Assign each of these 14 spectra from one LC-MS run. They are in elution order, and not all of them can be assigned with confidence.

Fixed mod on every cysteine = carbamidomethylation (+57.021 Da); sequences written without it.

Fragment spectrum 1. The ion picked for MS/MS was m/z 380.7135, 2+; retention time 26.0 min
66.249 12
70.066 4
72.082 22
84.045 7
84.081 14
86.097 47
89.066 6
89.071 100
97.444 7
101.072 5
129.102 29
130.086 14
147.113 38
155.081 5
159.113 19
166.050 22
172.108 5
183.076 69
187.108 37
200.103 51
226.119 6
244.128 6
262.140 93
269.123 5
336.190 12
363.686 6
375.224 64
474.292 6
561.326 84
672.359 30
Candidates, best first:
1. AQSVIDK (firm, 99%)
Labelled peaks:
  262.140 y2
  561.326 y5
  183.076 b2-NH3
  375.224 y3
  200.103 b2
  86.097 immonium L/I
  147.113 y1
  187.108 SV internal
  672.359 y6-NH3
  129.102 y1-H2O
  72.082 immonium V
  159.113 SV-CO internal
  84.081 immonium K-NH3
  130.086 y1-NH3
  336.190 y6-H2O²⁺
  84.045 immonium Q-NH3
  244.128 y2-H2O
  474.292 y4
  269.123 b3-H2O
  172.108 a2
  101.072 immonium Q

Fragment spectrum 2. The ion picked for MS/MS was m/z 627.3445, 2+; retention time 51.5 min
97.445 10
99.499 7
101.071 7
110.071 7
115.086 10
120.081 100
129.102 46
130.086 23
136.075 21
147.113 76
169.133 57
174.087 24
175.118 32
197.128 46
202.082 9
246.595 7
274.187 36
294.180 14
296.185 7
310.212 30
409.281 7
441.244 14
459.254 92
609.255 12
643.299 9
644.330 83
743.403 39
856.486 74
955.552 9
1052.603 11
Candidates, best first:
1. NSPVLVGQPGTGK (firm, 99%)
Source protein: Heat shock protein 101 (PBANKA_0931200, A0A509AK00) | Taxon: Plasmodium berghei
Labelled peaks:
  459.254 y5
  644.330 y7
  147.113 y1
  856.486 y9
  169.133 PV-CO internal
  129.102 y1-H2O
  197.128 PV internal
  743.403 y8
  310.212 PVL internal
  174.087 a2
  130.086 y1-NH3
  441.244 y5-H2O
  1052.603 y11
  202.082 b2
  955.552 y10
  409.281 PVLV internal
  101.071 immonium Q

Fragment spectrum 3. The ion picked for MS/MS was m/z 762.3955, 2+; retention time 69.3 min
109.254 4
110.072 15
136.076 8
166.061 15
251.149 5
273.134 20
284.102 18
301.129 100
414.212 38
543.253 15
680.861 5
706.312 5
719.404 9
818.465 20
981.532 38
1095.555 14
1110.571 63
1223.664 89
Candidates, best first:
1. YHLEYVSSELRK (firm, 99%)
Labelled peaks:
  301.129 b2
  1223.664 y10
  1110.571 y9
  414.212 b3
  981.532 y8
  273.134 a2
  818.465 y7
  110.072 immonium H
  543.253 b4
  719.404 y6
  136.076 immonium Y
  706.312 b5
  680.861 y11²⁺
  251.149 HL internal

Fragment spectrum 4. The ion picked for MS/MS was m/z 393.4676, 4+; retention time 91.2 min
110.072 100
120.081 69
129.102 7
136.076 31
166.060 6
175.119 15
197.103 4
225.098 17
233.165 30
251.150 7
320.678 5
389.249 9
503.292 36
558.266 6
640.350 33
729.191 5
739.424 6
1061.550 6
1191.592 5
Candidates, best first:
1. IFIHSSFVHNLTR (good, 90%)
Source protein: High molecular weight rhoptry protein 2 (RhopH2, A0A509AKZ5) | Taxon: Plasmodium berghei
Labelled peaks:
  110.072 immonium H
  120.081 immonium F
  503.292 y4
  640.350 y5
  233.165 a2
  225.098 HS internal
  175.119 y1
  389.249 y3
  251.150 IH internal
  739.424 y6
  320.678 y5²⁺
  197.103 HS-CO internal

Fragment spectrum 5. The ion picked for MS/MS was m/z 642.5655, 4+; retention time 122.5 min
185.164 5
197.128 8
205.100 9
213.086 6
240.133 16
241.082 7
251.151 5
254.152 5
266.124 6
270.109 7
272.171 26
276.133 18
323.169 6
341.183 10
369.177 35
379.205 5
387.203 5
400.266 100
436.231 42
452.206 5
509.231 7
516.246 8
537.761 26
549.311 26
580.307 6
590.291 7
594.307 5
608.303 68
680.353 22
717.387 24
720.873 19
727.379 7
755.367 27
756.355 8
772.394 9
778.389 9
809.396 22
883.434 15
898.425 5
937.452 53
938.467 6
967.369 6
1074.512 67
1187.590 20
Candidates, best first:
1. [Gln->pyro-Glu]-QKPDGVFQEDGPVIHQEMIGGFR (firm, 99%)
Labelled peaks:
  608.303 b6
  1074.512 y9
  937.452 y8
  436.231 y4
  369.177 PDGV internal
  755.367 b7
  549.311 y5
  537.761 y9²⁺
  809.396 y7
  680.353 y6
  1187.590 y10
  720.873 y13²⁺
  276.133 FQ internal
  240.133 b2
  883.434 b8
  341.183 KPD internal
  778.389 y14²⁺
  197.128 PV internal
  516.246 PDGVF internal
  727.379 a7
  590.291 b6-H2O
  509.231 b5
  270.109 PDG internal
  580.307 a6
  266.124 HQ internal
  213.086 PD internal
  898.425 y16-NH3²⁺
  251.151 IH internal
  594.307 y10²⁺
  452.206 b4
  379.205 y3

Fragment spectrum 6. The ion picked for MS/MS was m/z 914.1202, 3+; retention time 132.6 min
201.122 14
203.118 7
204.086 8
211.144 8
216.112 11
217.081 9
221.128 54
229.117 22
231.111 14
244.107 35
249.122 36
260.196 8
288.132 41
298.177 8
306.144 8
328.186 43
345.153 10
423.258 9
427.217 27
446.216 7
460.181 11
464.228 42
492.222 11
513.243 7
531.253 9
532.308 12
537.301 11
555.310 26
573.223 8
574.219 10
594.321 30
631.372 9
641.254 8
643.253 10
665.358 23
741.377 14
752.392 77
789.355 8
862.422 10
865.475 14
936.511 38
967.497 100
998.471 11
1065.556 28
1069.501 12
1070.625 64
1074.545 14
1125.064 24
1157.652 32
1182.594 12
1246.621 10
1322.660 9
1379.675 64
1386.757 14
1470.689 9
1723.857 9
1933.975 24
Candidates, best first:
1. FTGWTDVPLSEKGEQEAISAGNYLK (firm, 99%)
Source protein: Phosphoglycerate mutase (PBANKA_0928100, A0A509ALW3) | Taxon: Plasmodium berghei
Labelled peaks:
  967.497 y18²⁺
  752.392 y7
  1379.675 y13
  221.128 a2
  464.228 a4
  288.132 b3-H2O
  936.511 y9
  249.122 b2
  244.107 GW internal
  594.321 y5
  1065.556 y10
  427.217 PLSE internal
  555.310 PLSEK internal
  1933.975 y18
  1125.064 y21²⁺
  665.358 y6
  1074.545 y20²⁺
  865.475 y8
  201.122 LS internal
  231.111 b2-H2O
  216.112 GW-CO internal
  537.301 y4
  492.222 b4
  460.181 GWTD internal
  345.153 TGW internal
  1246.621 y23²⁺
  862.422 y16²⁺
  1723.857 y16
  1322.660 y12
  217.081 TD internal
  423.258 y3
  298.177 PLS internal
  260.196 y2
  306.144 b3
  789.355 b7-H2O
  211.144 PL internal

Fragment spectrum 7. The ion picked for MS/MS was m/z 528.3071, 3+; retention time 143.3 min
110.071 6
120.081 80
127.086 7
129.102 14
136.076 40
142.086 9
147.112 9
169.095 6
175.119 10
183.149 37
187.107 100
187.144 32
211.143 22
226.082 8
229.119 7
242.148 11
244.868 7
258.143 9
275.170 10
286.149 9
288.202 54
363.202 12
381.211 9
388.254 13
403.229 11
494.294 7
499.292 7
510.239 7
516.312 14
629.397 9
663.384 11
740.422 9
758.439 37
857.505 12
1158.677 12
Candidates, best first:
1. DVPLSTLVELQIQK (firm, 99%)
Source protein: Merozoite surface protein 1 (PBANKA_0831000, A0A509ALB2) | Taxon: Plasmodium berghei
Labelled peaks:
  187.107 a2
  758.439 y6
  516.312 y4
  129.102 y1-H2O
  388.254 y3
  1158.677 y10
  857.505 y7
  275.170 y2
  258.143 y2-NH3
  740.422 y6-H2O
  147.112 y1
  629.397 y5

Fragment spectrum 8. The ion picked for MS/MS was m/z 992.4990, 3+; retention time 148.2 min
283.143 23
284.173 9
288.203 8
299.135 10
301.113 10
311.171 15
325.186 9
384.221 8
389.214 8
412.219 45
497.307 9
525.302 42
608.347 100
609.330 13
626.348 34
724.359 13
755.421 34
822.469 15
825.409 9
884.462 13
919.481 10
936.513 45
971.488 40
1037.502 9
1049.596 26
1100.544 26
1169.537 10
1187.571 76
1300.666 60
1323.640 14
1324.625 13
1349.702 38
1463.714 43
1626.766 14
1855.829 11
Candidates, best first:
1. LPSNITPVNLANDYYLSESEFPNLHK (firm, 98%)
Source protein: Rhoptry-associated protein 1 (PBANKA_1032100, A0A509ALK9) | Taxon: Plasmodium berghei
Labelled peaks:
  608.347 y5
  1187.571 y10
  1300.666 y11
  936.513 b9
  412.219 b4
  1463.714 y12
  525.302 b5
  971.488 y8
  1349.702 b13
  626.348 b6
  755.421 y6
  1049.596 b10
  1100.544 y9
  311.171 PVN internal
  822.469 b8
  1626.766 y13
  609.330 b6-NH3
  884.462 y7
  1855.829 y15
  1169.537 y10-H2O
  919.481 b9-NH3
  301.113 AND internal
  299.135 PSN internal
  284.173 y2
  497.307 a5
  325.186 PNL internal
  384.221 a4

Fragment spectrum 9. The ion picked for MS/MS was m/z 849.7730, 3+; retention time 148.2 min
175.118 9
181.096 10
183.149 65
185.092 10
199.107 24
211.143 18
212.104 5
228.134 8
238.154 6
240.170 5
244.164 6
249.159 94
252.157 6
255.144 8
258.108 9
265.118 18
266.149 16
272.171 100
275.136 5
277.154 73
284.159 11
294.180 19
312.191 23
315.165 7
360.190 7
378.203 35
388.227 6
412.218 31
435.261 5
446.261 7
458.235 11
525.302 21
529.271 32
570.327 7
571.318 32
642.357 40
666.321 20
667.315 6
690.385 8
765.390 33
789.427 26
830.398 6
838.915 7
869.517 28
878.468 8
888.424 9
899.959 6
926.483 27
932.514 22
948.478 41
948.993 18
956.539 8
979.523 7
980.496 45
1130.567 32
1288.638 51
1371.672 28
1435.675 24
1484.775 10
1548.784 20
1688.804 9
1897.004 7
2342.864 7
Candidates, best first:
1. IYTPIPSVQLM[Oxidation]GTGFHFLAGEPR (firm, 99%)
Labelled peaks:
  272.171 y2
  249.159 a2
  277.154 b2
  183.149 PI-CO internal
  1288.638 y12
  980.496 y18²⁺
  642.357 y6
  378.203 b3
  529.271 y5
  1130.567 y10
  412.218 PSVQ internal
  1371.672 y13-CH4SO
  926.483 y8
  789.427 y7
  199.107 TP internal
  1435.675 y13
  312.191 TPI internal
  525.302 PSVQL internal
  294.180 TPI-H2O internal
  265.118 YT internal
  211.143 PI internal
  266.149 PSV-H2O internal
  458.235 y4
  284.159 PSV internal
  185.092 PS internal
  181.096 TP-H2O internal
  258.108 AGE internal
  175.118 y1
  228.134 VQ internal
  255.144 y2-NH3
  315.165 SVQ internal
  570.327 b5-H2O
  360.190 b3-H2O
  838.915 y15²⁺
  830.398 y15-NH3²⁺

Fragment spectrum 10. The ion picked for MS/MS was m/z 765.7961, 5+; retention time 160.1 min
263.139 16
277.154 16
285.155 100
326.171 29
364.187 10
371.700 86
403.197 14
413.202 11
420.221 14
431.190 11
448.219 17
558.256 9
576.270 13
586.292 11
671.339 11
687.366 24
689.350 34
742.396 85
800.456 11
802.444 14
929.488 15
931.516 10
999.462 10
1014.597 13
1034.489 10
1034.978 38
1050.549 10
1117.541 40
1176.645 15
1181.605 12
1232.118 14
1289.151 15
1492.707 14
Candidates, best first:
1. ANVYIPDISYIITKPEYFLNEIKNEDPENARR (tentative, 60%)
Labelled peaks:
  285.155 b3
  371.700 y6²⁺
  742.396 y6
  1117.541 y18²⁺
  689.350 PDISYI internal
  326.171 IPD internal
  448.219 b4
  263.139 VY internal
  277.154 YI internal
  1232.118 y20²⁺
  420.221 a4
  576.270 PDISY internal
  1181.605 y19²⁺
  413.202 PDIS internal
  671.339 y11²⁺
  431.190 b4-NH3
  364.187 ISY internal

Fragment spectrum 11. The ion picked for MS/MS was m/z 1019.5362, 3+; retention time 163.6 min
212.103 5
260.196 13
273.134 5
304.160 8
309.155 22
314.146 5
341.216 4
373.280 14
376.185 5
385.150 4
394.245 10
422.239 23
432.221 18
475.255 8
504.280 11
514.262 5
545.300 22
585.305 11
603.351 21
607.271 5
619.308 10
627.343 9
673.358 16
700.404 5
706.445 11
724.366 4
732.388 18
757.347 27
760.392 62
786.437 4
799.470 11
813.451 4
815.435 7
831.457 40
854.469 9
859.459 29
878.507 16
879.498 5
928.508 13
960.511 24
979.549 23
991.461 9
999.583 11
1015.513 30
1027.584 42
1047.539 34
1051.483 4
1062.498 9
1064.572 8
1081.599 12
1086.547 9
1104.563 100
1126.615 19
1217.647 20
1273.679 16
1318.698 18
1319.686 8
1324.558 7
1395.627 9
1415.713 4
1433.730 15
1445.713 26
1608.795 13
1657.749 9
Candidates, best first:
1. VEKFDLVPVPPNLYGDFFTGDAYVILK (firm, 99%)
Source protein: Gelsolin (GSN, Q3SX14) | Taxon: Bos taurus
Labelled peaks:
  1104.563 y20-H2O²⁺
  1027.584 b9
  831.457 b7
  1015.513 y18²⁺
  1445.713 y13
  422.239 PPNL internal
  979.549 y9
  309.155 PPN internal
  1126.615 y10
  1318.698 b12-NH3
  732.388 b6
  878.507 y8
  1273.679 y11
  373.280 y3
  1608.795 y14
  260.196 y2
  928.508 b8
  504.280 b4
  585.305 PPNLY internal
  999.583 a9
  706.445 y6
  619.308 b5
  475.255 FDLV internal
  376.185 FDL internal
  212.103 PN internal
  813.451 b7-H2O

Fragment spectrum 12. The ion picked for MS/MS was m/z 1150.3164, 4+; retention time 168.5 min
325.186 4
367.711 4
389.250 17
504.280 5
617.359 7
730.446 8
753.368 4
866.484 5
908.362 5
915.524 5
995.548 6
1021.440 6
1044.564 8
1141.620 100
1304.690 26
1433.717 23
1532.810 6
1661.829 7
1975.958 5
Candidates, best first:
1. IYEDSDANLQLQGFYEEVANPLLTNVEVEYPENAILDLTR (good, 90%)
Labelled peaks:
  1141.620 y10
  1304.690 y11
  1433.717 y12
  389.250 y3
  730.446 y6
  1044.564 y9
  617.359 y5
  1661.829 y14
  1532.810 y13
  1021.440 b9
  908.362 b8
  1975.958 y17
  504.280 y4
  915.524 y8
  325.186 NPL internal

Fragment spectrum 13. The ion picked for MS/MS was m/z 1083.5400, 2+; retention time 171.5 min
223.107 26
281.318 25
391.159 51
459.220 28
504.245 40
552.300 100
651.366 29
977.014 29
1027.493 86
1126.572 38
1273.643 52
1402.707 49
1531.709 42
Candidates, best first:
1. ISYGTLEEFVDNFVYELK (good, 90%)
Source protein: Phosphotransferase (PBANKA_1122900, A0A509AM85) | Taxon: Plasmodium berghei
Labelled peaks:
  552.300 y4
  1027.493 y8
  1273.643 y10
  1402.707 y11
  1531.709 y12
  504.245 b5-H2O
  1126.572 y9
  651.366 y5

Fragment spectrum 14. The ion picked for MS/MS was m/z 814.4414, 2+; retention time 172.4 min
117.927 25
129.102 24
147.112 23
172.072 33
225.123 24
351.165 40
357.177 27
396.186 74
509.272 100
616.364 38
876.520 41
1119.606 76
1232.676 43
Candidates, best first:
1. [Gln->pyro-Glu]-QIGNLDQFINELIK (good, 90%)
Source protein: Osmiophilic body protein G377 (PBANKA_1463000, A0A509B231) | Taxon: Plasmodium berghei
Labelled peaks:
  509.272 b5
  1119.606 y9
  396.186 b4
  1232.676 y10
  876.520 y7
  616.364 y5
  172.072 GN internal
  357.177 LDQ internal
  129.102 y1-H2O
  225.123 b2
  147.112 y1

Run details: The peptides result from digestion with trypsin. Note that the instrument was Q Exactive Plus.